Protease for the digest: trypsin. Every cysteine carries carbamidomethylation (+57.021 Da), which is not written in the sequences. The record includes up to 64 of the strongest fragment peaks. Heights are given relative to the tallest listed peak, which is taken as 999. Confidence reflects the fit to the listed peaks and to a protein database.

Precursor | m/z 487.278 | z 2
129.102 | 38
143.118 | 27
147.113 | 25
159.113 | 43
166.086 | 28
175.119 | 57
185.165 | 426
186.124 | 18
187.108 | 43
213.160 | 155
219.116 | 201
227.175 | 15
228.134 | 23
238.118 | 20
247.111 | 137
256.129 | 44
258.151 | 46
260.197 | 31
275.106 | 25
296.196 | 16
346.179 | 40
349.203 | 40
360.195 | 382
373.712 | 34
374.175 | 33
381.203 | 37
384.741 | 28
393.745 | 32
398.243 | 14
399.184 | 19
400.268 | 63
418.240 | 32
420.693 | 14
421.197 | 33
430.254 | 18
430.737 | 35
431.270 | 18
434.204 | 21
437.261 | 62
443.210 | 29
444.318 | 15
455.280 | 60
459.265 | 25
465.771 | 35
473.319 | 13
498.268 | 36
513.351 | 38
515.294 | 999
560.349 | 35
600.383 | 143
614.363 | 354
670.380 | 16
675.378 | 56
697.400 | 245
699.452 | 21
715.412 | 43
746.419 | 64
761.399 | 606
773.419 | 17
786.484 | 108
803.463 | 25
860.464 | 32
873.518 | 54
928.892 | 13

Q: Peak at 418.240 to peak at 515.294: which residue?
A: The spacing comes out at 97.054. That corresponds to proline (P), residue mass 97.053.

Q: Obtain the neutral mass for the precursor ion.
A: 972.541 Da, where the mass equals 2 times (m/z − 1.00728).

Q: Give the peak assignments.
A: 175.119 y1; 418.240 y4; 515.294 y5; 258.151 y5^2; 614.363 y6; 761.399 y7; 381.203 y7^2; 860.464 y8; 430.737 y8^2; 213.160 b2; 360.195 b3; 459.265 b4; 498.268 y5-NH3; 697.400 y7-CH4SO; 349.203 y7-CH4SO^2; 296.196 b3-CH4SO; 185.165 a2; 431.270 a4; 455.280 p-CH4SO^2; 219.116 internal VM(+15.99)-CO; 247.111 internal VM(+15.99); 346.179 internal VM(+15.99)V

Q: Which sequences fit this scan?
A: LVM(+15.99)VPTAAR, confident

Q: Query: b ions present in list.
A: b2, b3 and b4.

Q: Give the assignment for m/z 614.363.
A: You are looking at y6 at m/z 614.363, which corresponds to the last 6 residues (VPTAAR), charge 1+.

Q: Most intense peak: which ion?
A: The peak at m/z 515.294 comes from y5, that is, the last 5 residues (PTAAR), charge 1+.

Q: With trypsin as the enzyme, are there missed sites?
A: Missed sites: 0.